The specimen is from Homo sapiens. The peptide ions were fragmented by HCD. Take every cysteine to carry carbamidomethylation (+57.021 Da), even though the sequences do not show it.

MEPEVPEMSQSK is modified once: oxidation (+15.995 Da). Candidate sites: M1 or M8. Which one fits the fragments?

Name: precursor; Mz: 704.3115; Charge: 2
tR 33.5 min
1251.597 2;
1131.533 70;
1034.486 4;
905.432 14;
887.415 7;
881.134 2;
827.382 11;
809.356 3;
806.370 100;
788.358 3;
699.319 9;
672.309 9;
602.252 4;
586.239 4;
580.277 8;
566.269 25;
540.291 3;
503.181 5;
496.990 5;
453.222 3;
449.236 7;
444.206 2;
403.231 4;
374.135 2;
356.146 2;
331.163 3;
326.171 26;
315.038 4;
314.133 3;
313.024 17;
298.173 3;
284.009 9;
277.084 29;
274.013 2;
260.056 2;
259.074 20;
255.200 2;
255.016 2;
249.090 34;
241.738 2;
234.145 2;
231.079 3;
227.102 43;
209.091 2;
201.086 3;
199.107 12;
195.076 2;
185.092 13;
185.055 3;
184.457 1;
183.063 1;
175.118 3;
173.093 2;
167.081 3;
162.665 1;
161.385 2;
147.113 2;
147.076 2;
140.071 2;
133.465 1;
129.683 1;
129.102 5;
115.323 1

Site = M1; peptide = M[Oxidation]EPEVPEMSQSK. On the basis of b2 at 277.084, y7 at 806.370 and y10 at 1131.533, the site that fits is M1, not M8.

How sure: 99%
Fragment assignments: y1-H2O 129.102, y1 147.113, int EP-CO 199.107, int EP-H2O 209.091, int EP 227.102, y2 234.145, a2 249.090, b2-H2O 259.074, b2 277.084, int PEV 326.171, int EPE 356.146, b3 374.135, y4 449.236, y8^2 453.222, b4 503.181, y10^2 566.269, y5 580.277, b5 602.252, precursor-CH4SO^2 672.309, y7-H2O 788.358, y7 806.370, y8-H2O 887.415, y8 905.432, y9 1034.486, y10 1131.533